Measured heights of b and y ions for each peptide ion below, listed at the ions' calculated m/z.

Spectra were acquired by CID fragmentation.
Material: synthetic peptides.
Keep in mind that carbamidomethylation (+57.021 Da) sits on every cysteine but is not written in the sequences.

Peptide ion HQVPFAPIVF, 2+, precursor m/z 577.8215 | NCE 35
265.155	5.0 [y2]
365.193	2.0 [b3]
389.206	3.0 [b7++]
445.748	21.0 [b8++]
475.292	17.0 [y4]
495.282	100.0 [b9++]
546.329	3.0 [y5]
609.314	3.0 [b5]
680.352	18.0 [b6]
790.450	3.0 [y7]
890.488	14.0 [b8]
989.557	8.0 [b9]

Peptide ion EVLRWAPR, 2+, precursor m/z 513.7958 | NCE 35
175.119	15.0 [y1]
229.118	6.0 [b2]
272.172	20.0 [y2]
342.202	2.0 [b3]
343.209	23.0 [y3]
399.740	6.0 [y6++]
426.740	3.0 [b7++]
449.275	100.0 [y7++]
498.303	15.0 [b4]
529.288	45.0 [y4]
684.383	5.0 [b5]
685.389	3.0 [y5]
755.420	36.0 [b6]
798.473	1.0 [y6]
852.473	12.0 [b7]

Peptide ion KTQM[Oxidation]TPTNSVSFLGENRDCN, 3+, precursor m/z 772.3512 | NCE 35
293.091	5.0 [y2]
358.208	2.0 [b3]
402.700	1.0 [b7++]
408.118	6.0 [y3]
432.667	2.0 [y7++]
459.721	2.0 [b8++]
489.209	5.0 [y8++]
503.237	5.0 [b9++]
505.244	3.0 [b4]
552.771	6.0 [b10++]
562.743	5.0 [y9++]
564.219	8.0 [y4]
596.287	7.0 [b11++]
606.292	14.0 [b5]
655.793	8.0 [y11++]
669.822	19.0 [b12++]
678.262	20.0 [y5]
699.309	14.0 [y12++]
703.344	4.0 [b6]
726.364	100.0 [b13++]
754.874	66.0 [b14++]
756.331	13.0 [y13++]
804.392	3.0 [b7]
807.305	15.0 [y6]
819.396	25.0 [b15++]
855.381	4.0 [y15++]
864.326	74.0 [y7]
876.417	17.0 [b16++]
905.905	4.0 [y16++]
918.435	4.0 [b8]
954.468	58.0 [b17++]
977.411	16.0 [y8]
979.423	7.0 [y17++]
1005.467	6.0 [b9]
1011.981	71.0 [b18++]
1043.452	6.0 [y18++]
1091.996	32.0 [b19++]
1093.976	9.0 [y19++]
1104.535	11.0 [b10]
1124.479	5.0 [y9]
1191.567	3.0 [b11]
1211.511	10.0 [y10]
1338.636	4.0 [b12]

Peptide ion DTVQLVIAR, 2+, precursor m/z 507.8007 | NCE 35
175.119	13.1 [y1]
217.082	13.1 [b2]
229.658	5.1 [y4++]
246.156	52.5 [y2]
316.150	15.1 [b3]
350.229	9.1 [y6++]
359.240	100.0 [y3]
399.763	67.7 [y7++]
444.209	17.2 [b4]
458.309	73.7 [y4]
557.293	33.3 [b5]
571.393	43.4 [y5]
656.361	33.3 [b6]
699.451	41.4 [y6]
769.445	11.1 [b7]
798.520	7.1 [y7]
840.483	3.0 [b8]

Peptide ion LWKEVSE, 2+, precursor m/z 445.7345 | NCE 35
148.060	7.0 [y1]
235.092	16.0 [y2]
300.171	37.0 [b2]
334.161	1.0 [y3]
372.208	2.0 [b6++]
389.193	6.0 [y6++]
428.266	12.0 [b3]
463.203	2.0 [y4]
557.308	2.0 [b4]
591.298	100.0 [y5]
656.377	14.0 [b5]
743.409	12.0 [b6]
777.378	20.0 [y6]

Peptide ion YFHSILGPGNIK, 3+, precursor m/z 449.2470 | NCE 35
147.113	8.0 [y1]
187.624	6.0 [y3++]
216.134	1.0 [y4++]
260.197	16.0 [y2]
264.661	84.0 [y5++]
268.119	2.0 [b4++]
293.171	67.0 [y6++]
311.139	33.0 [b2]
324.661	6.0 [b5++]
349.713	29.0 [y7++]
374.240	5.0 [y3]
381.203	28.0 [b6++]
406.255	30.0 [y8++]
409.713	21.0 [b7++]
431.261	91.0 [y4]
458.240	8.0 [b8++]
486.751	13.0 [b9++]
518.301	10.0 [y10++]
528.314	66.0 [y5]
535.230	5.0 [b4]
543.772	56.0 [b10++]
585.336	100.0 [y6]
591.835	9.0 [y11++]
600.314	13.0 [b11++]
648.314	20.0 [b5]
698.420	18.0 [y7]
761.398	23.0 [b6]
818.420	19.0 [b7]

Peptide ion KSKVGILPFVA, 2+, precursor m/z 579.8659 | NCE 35
189.123	1.0 [y2]
216.134	3.0 [b2]
344.229	11.0 [b3]
433.245	22.0 [y4]
443.298	5.0 [b4]
472.302	2.0 [y9++]
485.808	20.0 [b9++]
500.319	4.0 [b5]
515.818	1.0 [y10++]
535.342	100.0 [b10++]
546.329	24.0 [y5]
613.403	29.0 [b6]
716.434	2.0 [y7]
726.487	41.0 [b7]
815.503	5.0 [y8]
823.540	2.0 [b8]
943.598	10.0 [y9]
970.608	11.0 [b9]
1030.630	1.0 [y10]

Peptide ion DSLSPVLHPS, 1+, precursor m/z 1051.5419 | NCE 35
340.162	3.0 [y3]
453.246	2.0 [y4]
599.304	1.0 [b6]
649.367	9.0 [y6]
712.388	5.0 [b7]
736.399	4.0 [y7]
849.483	100.0 [y8]
936.515	14.0 [y9]
946.499	10.0 [b9]

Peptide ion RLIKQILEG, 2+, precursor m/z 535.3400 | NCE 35
205.082	10.9 [y2]
270.192	10.9 [b2]
318.166	26.1 [y3]
320.219	4.3 [b5++]
344.205	2.2 [y6++]
376.761	23.9 [b6++]
383.277	100.0 [b3]
400.747	19.6 [y7++]
431.250	4.3 [y4]
433.303	56.5 [b7++]
457.289	6.5 [y8++]
497.824	91.3 [b8++]
511.371	41.3 [b4]
559.309	4.3 [y5]
639.430	37.0 [b5]
687.404	8.7 [y6]
752.514	82.6 [b6]
865.598	56.5 [b7]
913.572	4.3 [y8]